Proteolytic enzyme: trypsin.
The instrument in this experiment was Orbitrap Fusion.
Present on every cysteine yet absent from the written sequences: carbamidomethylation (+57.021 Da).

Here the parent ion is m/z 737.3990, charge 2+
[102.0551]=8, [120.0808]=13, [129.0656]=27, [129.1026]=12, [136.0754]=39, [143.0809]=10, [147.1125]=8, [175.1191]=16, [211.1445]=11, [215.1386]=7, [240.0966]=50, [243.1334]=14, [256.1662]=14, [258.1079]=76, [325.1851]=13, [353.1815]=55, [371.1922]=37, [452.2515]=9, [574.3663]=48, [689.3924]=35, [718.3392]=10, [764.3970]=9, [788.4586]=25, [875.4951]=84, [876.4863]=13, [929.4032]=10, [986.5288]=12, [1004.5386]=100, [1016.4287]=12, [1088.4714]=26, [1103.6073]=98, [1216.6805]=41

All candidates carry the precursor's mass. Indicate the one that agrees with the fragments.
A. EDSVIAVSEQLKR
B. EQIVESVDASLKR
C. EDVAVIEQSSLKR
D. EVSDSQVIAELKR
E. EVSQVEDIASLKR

The answer is EQIVESVDASLKR, option B. b and y ions matched to peaks: 1 for A, 10 for B, 1 for C, 1 for D and 2 for E.

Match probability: 99%
Peak annotations:
102.0551,a1
175.1191,y1
240.0966,b2-H2O
258.1079,b2
353.1815,b3-H2O
371.1922,b3
452.2515,b4-H2O
574.3663,y5
689.3924,y6
788.4586,y7
875.4951,y8
986.5288,y9-H2O
1004.5386,y9
1103.6073,y10
1216.6805,y11